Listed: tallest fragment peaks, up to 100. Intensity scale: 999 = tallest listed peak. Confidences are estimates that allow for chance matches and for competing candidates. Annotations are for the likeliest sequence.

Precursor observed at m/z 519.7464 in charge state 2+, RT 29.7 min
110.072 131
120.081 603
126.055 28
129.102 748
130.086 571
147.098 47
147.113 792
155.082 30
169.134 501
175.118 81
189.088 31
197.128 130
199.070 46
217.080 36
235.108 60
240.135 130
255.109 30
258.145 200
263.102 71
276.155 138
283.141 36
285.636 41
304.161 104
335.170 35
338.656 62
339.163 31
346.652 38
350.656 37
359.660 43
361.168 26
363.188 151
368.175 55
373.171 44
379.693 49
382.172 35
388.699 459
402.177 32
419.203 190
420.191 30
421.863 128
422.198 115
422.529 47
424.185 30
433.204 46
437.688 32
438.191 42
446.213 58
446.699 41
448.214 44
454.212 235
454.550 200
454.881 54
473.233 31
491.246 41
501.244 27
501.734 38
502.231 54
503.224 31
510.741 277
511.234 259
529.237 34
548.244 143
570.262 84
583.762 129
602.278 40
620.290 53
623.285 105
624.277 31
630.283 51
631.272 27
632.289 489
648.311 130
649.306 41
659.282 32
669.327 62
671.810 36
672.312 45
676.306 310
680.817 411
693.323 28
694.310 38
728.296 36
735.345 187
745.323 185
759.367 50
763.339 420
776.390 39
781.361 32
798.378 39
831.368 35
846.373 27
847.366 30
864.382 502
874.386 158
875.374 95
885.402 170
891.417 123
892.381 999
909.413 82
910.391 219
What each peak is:
  147.113 y1
  276.155 y2
  363.188 y3
  491.246 y4
  620.290 y5
  776.390 y6
  388.699 y6^2
  891.417 y7
  446.213 y7^2
  263.102 b2
  419.203 b3
  548.244 b4
  676.306 b5
  338.656 b5^2
  763.339 b6
  382.172 b6^2
  892.381 b7
  129.102 y1-H2O
  130.086 y1-NH3
  258.145 y2-H2O
  473.233 y4-H2O
  602.278 y5-H2O
  759.367 y6-NH3
  379.693 y6-H2O^2
  402.177 b3-NH3
  659.282 b5-NH3
  745.323 b6-H2O
  373.171 b6-H2O^2
  437.688 b7-H2O^2
  235.108 a2
  648.311 a5
  735.345 a6
  864.382 a7
  510.741 precursor-H2O^2
  511.234 precursor-NH3^2
  501.244 internal REQS
  529.237 internal DREQ
  120.081 imm F
Possible identities:
#1 FDREQSEK, probability 0.99
Modifications: none
Formula: C43H67N13O17
Bonds covered: 7 of 7
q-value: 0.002
Specificity: one end was not made by the enzyme
Order taken from the database: none

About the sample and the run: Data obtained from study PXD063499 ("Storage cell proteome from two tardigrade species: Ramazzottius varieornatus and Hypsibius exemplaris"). The study covers Ramazzottius varieornatus and Hypsibius exemplaris. Recorded for this sample: material: storage cells; treatment: starved 48 h. Protein digestion was performed with trypsin. Acquisition details: instrument Orbitrap Exploris 480, fragmentation HCD.